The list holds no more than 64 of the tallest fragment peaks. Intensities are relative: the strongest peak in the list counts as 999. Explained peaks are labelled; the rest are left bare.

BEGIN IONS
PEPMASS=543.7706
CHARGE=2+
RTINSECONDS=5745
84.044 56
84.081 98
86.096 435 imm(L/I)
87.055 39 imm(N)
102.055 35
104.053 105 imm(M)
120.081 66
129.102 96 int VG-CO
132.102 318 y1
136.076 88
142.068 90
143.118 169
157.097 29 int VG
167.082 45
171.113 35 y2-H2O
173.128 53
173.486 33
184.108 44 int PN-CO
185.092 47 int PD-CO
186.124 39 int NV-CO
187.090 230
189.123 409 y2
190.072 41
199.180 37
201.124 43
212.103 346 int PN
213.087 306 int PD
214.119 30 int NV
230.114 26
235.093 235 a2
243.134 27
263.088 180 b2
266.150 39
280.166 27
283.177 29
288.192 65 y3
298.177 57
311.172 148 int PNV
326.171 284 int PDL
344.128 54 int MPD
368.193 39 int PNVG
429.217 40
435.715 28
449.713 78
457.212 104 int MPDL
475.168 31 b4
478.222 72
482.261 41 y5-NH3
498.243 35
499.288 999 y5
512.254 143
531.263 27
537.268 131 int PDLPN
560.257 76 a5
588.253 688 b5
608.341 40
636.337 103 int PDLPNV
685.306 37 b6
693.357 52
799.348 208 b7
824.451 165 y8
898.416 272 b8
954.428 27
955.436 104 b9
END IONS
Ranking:
- MMPDLPNVGL (prob. 99%)
Modifications: none
Chemical formula: C47H79N11O14S2
Theoretical neutral mass: 1085.5249 Da
From protein: Elongator complex protein 3 (ELP3, Q9H9T3)
Protein positions: 285-294
Taxon: Homo sapiens
Residues whose order the peaks leave open: P3-D4

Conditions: The sample originates from Homo sapiens. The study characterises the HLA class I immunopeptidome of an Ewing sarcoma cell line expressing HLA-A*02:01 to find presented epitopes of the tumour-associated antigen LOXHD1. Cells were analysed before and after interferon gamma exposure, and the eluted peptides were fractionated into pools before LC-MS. Sample conditions: run type: fraction series; strain: SK-N-MC expressing HLA-A*02:01; material: cells; health: Ewing sarcoma; treatment: interferon gamma; dose: 100 IU/mL; time: 24 h; extract: HLA class I peptides (bb7.2 immunoprecipitation); fraction: 8. Protease digestion: not performed. MS/MS on Orbitrap Fusion, fragmentation by HCD.